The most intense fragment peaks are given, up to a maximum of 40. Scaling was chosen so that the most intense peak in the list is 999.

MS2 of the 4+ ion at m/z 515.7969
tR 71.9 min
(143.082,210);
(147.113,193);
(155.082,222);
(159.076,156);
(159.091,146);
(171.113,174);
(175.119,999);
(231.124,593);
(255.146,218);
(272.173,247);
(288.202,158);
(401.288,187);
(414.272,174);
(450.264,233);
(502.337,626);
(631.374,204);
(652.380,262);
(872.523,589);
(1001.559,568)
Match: AALGRPLDKHEGALETLLR [probable]
Modifications: none; Molecular formula: C90H154N28O27; Intensity explained: 60%; Bond coverage: 8 of 18; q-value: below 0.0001; Taxon: Equus caballus
Marked peaks: b2 = 143.08; LG internal = 171.11; y1 = 175.12; y2 = 288.20; y3 = 401.29; y4 = 502.34; y5 = 631.37; y8 = 872.52; y9 = 1001.56

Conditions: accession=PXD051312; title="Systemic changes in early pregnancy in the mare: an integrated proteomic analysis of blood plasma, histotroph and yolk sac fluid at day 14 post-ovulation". The biological source of the sample is Equus caballus. Proteins were subjected to digestion with trypsin. The fragmentation method was HCD.